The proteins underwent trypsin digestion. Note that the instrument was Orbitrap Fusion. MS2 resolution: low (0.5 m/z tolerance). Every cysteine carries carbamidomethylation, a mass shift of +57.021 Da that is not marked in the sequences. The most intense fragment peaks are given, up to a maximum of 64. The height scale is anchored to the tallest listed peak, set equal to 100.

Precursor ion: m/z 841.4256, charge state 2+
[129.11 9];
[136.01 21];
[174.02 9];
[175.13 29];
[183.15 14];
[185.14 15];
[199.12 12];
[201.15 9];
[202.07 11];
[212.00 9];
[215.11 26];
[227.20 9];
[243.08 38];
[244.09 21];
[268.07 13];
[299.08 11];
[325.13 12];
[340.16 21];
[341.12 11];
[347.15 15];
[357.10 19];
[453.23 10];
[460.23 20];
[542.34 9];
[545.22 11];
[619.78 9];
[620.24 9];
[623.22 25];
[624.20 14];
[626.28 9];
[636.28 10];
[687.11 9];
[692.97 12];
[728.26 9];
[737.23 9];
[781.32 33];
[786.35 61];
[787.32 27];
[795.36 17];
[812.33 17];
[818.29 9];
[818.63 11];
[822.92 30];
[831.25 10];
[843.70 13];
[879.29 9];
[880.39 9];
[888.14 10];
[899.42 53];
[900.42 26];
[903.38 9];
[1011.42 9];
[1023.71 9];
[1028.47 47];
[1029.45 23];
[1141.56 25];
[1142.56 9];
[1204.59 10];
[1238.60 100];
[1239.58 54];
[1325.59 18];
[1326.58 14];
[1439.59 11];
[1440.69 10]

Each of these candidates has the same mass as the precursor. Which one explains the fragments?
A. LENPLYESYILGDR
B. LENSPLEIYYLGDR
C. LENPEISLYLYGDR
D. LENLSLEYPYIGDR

B, peptide LENSPLEIYYLGDR.

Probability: 99%
Peak identities: 175.13 is y1 +R; 347.15 is y3 +GD; 460.23 is y4 +L; 623.22 is y5 +Y; 786.35 is y6 +Y; 899.42 is y7 +I; 1028.47 is y8 +E; 1141.56 is y9 +L; 1238.60 is y10 +P; 619.78 is y10^2; 1325.59 is y11 +S; 1439.59 is y12 +N; 243.08 is b2 +LE; 357.10 is b3 +N; 1011.42 is y8-NH3; 340.16 is b3-NH3; 636.28 is b6-H2O; 1204.59 is b10-H2O; 215.11 is a2; 626.28 is a6; 136.01 is imm. Y; 787.32 is y6 M+1; 900.42 is y7 M+1; 1029.45 is y8 M+1; 1142.56 is y9 M+1; 1239.58 is y10 M+1; 1326.58 is y11 M+1; 1440.69 is y12 M+1